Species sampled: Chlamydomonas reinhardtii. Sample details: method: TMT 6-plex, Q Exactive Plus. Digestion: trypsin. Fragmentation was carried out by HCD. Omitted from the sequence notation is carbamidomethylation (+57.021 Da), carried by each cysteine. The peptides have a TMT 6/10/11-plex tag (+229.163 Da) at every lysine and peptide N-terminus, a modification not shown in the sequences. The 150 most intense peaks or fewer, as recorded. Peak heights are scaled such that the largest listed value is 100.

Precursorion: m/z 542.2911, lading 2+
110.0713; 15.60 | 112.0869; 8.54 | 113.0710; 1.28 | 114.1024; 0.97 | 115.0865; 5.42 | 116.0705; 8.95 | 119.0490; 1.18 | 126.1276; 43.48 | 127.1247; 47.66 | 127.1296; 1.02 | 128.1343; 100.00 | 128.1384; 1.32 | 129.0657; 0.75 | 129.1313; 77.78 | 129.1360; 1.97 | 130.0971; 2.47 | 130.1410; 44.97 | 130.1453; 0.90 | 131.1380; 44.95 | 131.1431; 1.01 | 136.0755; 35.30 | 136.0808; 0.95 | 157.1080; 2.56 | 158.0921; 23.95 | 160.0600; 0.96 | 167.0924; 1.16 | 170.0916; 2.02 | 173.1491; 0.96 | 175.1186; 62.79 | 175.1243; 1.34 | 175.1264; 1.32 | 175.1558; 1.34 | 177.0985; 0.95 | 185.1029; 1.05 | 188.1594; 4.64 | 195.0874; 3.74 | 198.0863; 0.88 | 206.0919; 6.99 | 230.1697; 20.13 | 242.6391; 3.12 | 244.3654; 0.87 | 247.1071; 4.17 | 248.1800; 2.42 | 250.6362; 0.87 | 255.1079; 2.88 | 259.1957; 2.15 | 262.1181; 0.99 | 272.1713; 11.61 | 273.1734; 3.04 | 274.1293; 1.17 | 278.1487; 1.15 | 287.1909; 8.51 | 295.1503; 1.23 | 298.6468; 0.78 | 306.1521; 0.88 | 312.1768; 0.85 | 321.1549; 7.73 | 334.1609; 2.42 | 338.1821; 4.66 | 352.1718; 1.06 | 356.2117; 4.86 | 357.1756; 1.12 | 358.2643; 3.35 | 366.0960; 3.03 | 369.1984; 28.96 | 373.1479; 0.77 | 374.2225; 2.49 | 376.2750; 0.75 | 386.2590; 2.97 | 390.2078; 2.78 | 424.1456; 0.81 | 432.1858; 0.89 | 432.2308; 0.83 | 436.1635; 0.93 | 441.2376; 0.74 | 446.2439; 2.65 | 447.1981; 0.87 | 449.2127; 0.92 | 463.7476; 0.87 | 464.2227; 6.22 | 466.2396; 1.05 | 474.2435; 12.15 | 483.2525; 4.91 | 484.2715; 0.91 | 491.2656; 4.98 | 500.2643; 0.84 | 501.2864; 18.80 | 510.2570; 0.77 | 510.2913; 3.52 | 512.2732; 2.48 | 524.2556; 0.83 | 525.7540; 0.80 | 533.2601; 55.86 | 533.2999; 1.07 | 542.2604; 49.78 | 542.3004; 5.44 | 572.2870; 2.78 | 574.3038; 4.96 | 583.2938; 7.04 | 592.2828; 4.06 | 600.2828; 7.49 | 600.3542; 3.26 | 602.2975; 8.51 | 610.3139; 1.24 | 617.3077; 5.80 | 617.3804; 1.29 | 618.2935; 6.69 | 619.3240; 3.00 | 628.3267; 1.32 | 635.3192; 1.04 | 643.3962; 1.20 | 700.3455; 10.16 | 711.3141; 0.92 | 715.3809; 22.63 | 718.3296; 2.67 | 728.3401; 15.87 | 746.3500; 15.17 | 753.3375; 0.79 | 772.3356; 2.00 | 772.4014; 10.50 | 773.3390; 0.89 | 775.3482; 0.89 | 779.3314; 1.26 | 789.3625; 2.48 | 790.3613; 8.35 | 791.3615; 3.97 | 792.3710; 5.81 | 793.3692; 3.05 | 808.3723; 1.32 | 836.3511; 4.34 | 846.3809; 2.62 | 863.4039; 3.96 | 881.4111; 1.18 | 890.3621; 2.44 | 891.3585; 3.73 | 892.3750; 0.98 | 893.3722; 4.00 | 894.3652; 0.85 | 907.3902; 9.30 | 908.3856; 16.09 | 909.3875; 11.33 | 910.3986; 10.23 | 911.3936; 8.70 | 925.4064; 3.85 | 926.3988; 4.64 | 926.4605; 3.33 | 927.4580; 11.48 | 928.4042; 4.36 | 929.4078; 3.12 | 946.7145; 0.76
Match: GVDVDGHR
Estimated probability: 99%
Formula: C42[13C]4H75N14[15N]O15
Calculated mass: 1082.5672 Da
Mass error: +0.4 ppm
Matched intensity: 53%
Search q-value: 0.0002
Protein match: PNPLA domain-containing protein (CHLRE_03g175100v5, A0A2K3DXB5)
Location: 168-175
Species: Chlamydomonas reinhardtii
Observed mass: 1082.568 Da
Order taken from the database: none
Interpreted peaks:
* 110.0713 = Imm-H
* 112.0869 = Imm-R-NH3
* 126.1276 = reporter
* 127.1247 = reporter
* 127.1296 = reporter
* 128.1343 = reporter
* 128.1384 = reporter
* 129.1313 = reporter
* 129.1360 = reporter
* 130.1410 = reporter
* 130.1453 = reporter
* 131.1380 = reporter
* 131.1431 = reporter
* 157.1080 = y1-H2O
* 158.0921 = y1-NH3
* 175.1186 = y1
* 230.1697 = tag ion
* 259.1957 = a1
* 287.1909 = b1
* 295.1503 = y2-NH3
* 312.1768 = y2
* 352.1718 = y3-NH3
* 358.2643 = a2
* 369.1984 = y3
* 386.2590 = b2
* 501.2864 = b3
* 583.2938 = y5
* 600.3542 = b4
* 715.3809 = b5
* 772.4014 = b6